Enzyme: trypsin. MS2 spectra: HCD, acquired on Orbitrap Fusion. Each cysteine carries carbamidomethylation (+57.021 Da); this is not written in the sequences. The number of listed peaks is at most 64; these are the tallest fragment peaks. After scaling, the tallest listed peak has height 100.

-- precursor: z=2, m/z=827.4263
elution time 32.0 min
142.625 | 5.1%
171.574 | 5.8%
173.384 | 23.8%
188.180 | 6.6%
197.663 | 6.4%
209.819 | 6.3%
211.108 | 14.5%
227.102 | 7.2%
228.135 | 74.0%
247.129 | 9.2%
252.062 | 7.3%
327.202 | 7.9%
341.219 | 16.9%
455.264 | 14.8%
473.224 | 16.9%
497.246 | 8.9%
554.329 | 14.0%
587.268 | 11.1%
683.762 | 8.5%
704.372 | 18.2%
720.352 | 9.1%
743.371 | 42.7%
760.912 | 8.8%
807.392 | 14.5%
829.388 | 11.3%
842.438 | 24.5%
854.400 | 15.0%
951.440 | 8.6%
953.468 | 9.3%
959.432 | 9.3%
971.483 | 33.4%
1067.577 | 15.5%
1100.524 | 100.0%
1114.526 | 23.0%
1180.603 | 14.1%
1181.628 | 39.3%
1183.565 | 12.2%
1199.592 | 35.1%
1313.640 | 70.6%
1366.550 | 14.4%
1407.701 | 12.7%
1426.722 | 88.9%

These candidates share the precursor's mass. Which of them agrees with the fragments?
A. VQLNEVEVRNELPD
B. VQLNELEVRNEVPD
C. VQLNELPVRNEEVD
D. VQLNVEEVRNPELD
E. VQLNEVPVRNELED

VQLNVEEVRNPELD, choice D. Compare the matched b and y ions: 14 for A, 7 for B, 7 for C, 18 for D and 8 for E.

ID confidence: 99%
Interpreted peaks: 247.129 [y2] | 473.224 [y4] | 587.268 [y5] | 743.371 [y6] | 842.438 [y7] | 971.483 [y8] | 1100.524 [y9] | 1199.592 [y10] | 1313.640 [y11] | 1426.722 [y12] | 228.135 [b2] | 341.219 [b3] | 455.264 [b4] | 554.329 [b5] | 1067.577 [b9] | 1181.628 [b10] | 704.372 [b12(2+)] | 760.912 [b13(2+)] | 953.468 [y8-H2O] | 211.108 [b2-NH3] | 227.102 [int(PE)] | 327.202 [int(LNV)] | 497.246 [int(RNPE)]